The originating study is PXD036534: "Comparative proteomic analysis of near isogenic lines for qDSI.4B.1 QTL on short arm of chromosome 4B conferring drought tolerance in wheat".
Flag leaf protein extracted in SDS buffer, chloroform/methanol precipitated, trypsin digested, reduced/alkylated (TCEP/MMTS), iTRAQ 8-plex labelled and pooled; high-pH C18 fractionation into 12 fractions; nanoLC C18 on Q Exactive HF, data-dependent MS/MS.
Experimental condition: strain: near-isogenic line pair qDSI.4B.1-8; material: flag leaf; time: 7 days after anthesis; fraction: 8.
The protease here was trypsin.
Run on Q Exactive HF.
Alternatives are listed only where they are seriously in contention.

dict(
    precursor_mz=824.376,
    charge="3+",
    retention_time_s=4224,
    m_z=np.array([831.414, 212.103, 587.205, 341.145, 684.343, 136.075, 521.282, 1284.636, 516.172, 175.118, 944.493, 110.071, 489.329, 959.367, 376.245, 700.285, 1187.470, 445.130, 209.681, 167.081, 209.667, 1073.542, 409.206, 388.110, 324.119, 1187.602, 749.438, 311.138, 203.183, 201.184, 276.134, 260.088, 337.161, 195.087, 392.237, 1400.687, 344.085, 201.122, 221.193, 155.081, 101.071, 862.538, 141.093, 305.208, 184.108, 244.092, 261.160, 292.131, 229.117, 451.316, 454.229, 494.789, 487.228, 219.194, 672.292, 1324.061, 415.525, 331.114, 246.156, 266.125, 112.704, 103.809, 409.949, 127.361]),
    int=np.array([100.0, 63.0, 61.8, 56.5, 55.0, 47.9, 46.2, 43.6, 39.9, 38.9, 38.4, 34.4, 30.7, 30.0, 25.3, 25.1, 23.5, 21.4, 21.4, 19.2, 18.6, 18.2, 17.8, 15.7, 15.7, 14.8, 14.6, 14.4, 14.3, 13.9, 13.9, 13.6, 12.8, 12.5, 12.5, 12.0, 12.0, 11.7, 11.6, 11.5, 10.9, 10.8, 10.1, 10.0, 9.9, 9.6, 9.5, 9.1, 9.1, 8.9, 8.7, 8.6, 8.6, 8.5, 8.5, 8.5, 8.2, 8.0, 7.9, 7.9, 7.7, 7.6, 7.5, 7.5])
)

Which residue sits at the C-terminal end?
Arginine, i.e. R.

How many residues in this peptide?
22 residues long.

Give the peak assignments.
175.118 y1 +R; 246.156 y2 +A; 521.282 y4 +FQ; 684.343 y5 +Y; 831.414 y6 +F; 944.493 y7 +L; 1073.542 y8 +E; 1284.636 y10 +PN; 388.110 b3 +C(+45.99)TH; 445.130 b4 +G; 516.172 b5 +A; 587.205 b6 +A; 700.285 b7 +I; 959.367 b10 +SGD; 1187.470 b12 +LD; 672.292 a7; 184.108 internal-PN-CO; 195.087 internal-HG; 201.122 internal-IS; 212.103 internal-PN; 229.117 internal-DL; 244.092 internal-NE; 260.088 internal-SGD; 261.160 internal-LF; 266.125 internal-HGA; 276.134 internal-FQ; 311.138 internal-FY; 337.161 internal-HGAA; 341.145 internal-PNE; 454.229 internal-PNEL; 101.071 Imm-Q; 110.071 Imm-H; 136.075 Imm-Y

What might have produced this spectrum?
C(+45.99)THGAAISGDLDPNELFYFQAR (99%)